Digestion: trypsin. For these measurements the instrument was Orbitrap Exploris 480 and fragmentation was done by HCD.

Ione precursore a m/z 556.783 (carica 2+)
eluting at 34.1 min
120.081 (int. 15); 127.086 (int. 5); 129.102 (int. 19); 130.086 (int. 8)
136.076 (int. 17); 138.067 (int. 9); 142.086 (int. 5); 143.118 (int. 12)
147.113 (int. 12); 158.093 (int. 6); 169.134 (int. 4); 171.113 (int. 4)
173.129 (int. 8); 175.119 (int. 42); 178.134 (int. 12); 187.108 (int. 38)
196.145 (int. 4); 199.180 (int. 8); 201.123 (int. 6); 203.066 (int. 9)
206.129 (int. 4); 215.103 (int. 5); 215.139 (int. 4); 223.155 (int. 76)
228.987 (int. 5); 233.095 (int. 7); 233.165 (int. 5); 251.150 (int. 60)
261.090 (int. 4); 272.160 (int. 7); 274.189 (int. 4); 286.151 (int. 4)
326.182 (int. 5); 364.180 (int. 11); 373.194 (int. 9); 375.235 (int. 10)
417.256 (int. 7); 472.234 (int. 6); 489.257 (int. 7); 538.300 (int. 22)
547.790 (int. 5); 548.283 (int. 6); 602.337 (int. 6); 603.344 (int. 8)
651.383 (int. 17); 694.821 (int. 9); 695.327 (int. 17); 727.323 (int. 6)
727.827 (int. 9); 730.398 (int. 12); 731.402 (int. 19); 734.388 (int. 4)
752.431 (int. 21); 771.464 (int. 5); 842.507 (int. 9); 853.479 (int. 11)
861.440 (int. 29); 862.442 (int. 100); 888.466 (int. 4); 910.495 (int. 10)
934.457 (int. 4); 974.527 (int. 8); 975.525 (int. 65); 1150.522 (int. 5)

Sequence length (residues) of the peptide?
Its length is 10 residues.

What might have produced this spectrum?
SDGTTLYTVR
Probability correct: 0.99

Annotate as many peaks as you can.
175.119 -> y1, 274.189 -> y2, 375.235 -> y3, 538.300 -> y4, 651.383 -> y5, 752.431 -> y6, 853.479 -> y7, 910.495 -> y8, 203.066 -> b2, 158.093 -> y1-NH3, 136.076 -> imm(Y)

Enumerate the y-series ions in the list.
y1, y2, y3, y4, y5, y6, y7 and y8.

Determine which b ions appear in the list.
b2.